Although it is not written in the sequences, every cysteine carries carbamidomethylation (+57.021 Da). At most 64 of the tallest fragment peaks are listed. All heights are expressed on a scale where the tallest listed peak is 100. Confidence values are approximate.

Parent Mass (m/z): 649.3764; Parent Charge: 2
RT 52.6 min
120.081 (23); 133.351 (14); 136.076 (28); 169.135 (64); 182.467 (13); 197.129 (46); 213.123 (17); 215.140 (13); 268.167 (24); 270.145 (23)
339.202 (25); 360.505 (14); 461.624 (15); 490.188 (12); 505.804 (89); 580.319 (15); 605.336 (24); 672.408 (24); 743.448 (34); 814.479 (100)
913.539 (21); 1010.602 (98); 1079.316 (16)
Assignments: 672.41 -> y7, 743.45 -> y8, 814.48 -> y9, 913.54 -> y10, 1010.60 -> y11, 505.80 -> y11 2+, 270.15 -> b3-H2O, 169.14 -> PV-CO internal, 197.13 -> PV internal, 268.17 -> PVA internal, 339.20 -> PVAA internal
Leading candidate: SSIPVAAIQAAAAK
Confidence in the match: 90%
Molecular formula: C57H100N16O18; Calculated mass: 1296.7402 Da; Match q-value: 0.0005; Source protein: Endo-chitosanase C (csnC, Q2U5P1); Taxon: Aspergillus oryzae; Cleavage: one end was not made by the enzyme; Stretches of unproven order: S1-I3, I8-K14

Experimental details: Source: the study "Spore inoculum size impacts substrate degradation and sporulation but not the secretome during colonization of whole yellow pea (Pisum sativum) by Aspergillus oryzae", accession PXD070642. The study covers Lathyrus oleraceus and Aspergillus oryzae RIB40. The study asks how spore inoculum size affects solid-state fermentation of whole yellow pea by Aspergillus oryzae, grown for 7 days. Aqueous extracts of colonized peas from different inoculum sizes were compared by secretome proteomics, alongside enzyme assays, colonization, biomass loss and sporulation. The sample: material: aqueous extract of colonized pea; time: 7 days; medium: whole yellow pea (solid-state fermentation). Proteolytic enzyme: trypsin. The measurements were made on Orbitrap Exploris 480.